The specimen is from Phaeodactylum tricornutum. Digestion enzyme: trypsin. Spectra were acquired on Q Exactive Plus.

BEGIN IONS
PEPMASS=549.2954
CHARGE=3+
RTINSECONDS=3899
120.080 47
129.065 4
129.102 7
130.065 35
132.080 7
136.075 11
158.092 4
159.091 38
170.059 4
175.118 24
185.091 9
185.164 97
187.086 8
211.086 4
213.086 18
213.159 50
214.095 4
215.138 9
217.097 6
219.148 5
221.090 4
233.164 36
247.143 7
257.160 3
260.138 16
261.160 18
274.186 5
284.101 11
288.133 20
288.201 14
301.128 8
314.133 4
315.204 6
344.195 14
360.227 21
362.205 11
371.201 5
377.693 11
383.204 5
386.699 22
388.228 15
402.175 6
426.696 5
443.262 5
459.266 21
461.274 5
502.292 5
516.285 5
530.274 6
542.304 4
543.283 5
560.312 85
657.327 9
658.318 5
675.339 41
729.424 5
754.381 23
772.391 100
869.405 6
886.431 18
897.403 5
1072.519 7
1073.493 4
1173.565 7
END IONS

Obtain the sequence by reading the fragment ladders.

In neutral form, the 3+ precursor at m/z 549.2954 has a mass of 1644.864 Da.

y ladder, starting at 19.018 for water plus a proton, read from the C-terminus:
y1 175.118: +156.100 = R
y2 274.186: +99.068 = V
y3 388.228: +114.042 = N
y4 459.266: +71.038 = A
y5 560.312: +101.046 = T
y6 675.339: +115.027 = D
y7 772.391: +97.052 = P
y8 886.431: +114.040 = N
y9 1072.519: +186.088 = W
y10 1173.565: +101.046 = T
Spacing between the final y ion and MH+: 472.31 = unidentified residues

b series (read from the N-terminus; start 1.007, a proton):
b2 213.159: +212.152 = maybe L/I + V; order not shown
b3 360.227: +147.068 = F

Between the cleavages of b 360.227 and y 1173.565, by the precursor mass: 113.09 = L/I

Sequence with mass gaps: [212.152 Da]FLTWNPDTANVR. L is written for L/I.

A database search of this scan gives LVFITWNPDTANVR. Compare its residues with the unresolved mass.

212.152: LV, 212.152 by calculation
Total: 1644.862 Da calculated, 1644.864 Da from the precursor.

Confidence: very high
Annotation: {"F immonium": 120.080, "y1-NH3": 158.092, "W immonium": 159.091, "y1": 175.118, "internal-PD-CO": 185.091, "a2": 185.164, "internal-PD": 213.086, "b2": 213.159, "internal-IT": 215.138, "internal-VF-CO": 219.148, "internal-FI-CO": 233.164, "internal-VF": 247.143, "y2-NH3": 257.160, "internal-TW-CO": 260.138, "internal-FI": 261.160, "y2": 274.186, "internal-TW": 288.133, "internal-WN": 301.128, "internal-PDT": 314.133, "internal-FIT-H2O": 344.195, "b3": 360.227, "internal-FIT": 362.205, "y3-NH3": 371.201, "y7-H2O²⁺": 377.693, "y7²⁺": 386.699, "y3": 388.228, "internal-TWN": 402.175, "y4": 459.266, "internal-VFIT": 461.274, "y5-H2O": 542.304, "prec-H2O³⁺": 543.283, "y5": 560.312, "y6-H2O": 657.327, "y6-NH3": 658.318, "y6": 675.339, "y7-H2O": 754.381, "y7": 772.391, "y8-NH3": 869.405, "y8": 886.431, "y9": 1072.519, "y10": 1173.565}